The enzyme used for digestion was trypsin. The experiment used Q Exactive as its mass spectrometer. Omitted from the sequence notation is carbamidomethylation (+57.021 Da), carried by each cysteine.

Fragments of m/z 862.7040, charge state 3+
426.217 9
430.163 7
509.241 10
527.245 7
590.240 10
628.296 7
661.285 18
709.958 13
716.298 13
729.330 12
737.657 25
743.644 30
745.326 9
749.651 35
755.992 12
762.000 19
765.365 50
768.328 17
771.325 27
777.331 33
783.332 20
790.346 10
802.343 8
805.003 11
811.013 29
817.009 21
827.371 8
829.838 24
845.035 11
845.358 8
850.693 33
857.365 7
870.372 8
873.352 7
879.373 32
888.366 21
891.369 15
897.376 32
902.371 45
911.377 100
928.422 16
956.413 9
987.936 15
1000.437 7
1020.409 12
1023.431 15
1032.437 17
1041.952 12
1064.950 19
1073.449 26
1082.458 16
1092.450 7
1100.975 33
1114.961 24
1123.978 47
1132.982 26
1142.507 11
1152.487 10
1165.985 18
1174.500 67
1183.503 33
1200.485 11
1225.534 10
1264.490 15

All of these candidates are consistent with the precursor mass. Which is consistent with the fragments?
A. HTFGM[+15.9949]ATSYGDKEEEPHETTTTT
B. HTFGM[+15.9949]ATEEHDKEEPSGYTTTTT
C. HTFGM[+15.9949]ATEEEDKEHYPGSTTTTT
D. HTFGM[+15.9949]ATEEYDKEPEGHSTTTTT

C
Number of matched b and y ions: 8 for A, 11 for B, 14 for C and 9 for D.

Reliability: 0.99
Peak labels:
- b5, 590.240
- b6, 661.285
- y8, 765.365
- y21+++, 783.332
- b8-CH4SO, 827.371
- b14++, 829.838
- b8-H2O, 873.352
- b8, 891.369
- b15-H2O++, 902.371
- b15++, 911.377
- y9, 928.422
- b9-CH4SO, 956.413
- b9, 1020.409
- b18-NH3++, 1023.431
- b19-H2O++, 1073.449
- b19++, 1082.458
- y20-NH3++, 1092.450
- y20++, 1100.975
- b20-H2O++, 1123.978
- b20++, 1132.982
- y21-CH4SO++, 1142.507
- y21-NH3++, 1165.985
- y21++, 1174.500
- b21++, 1183.503
- b11-CH4SO, 1200.485
- b11, 1264.490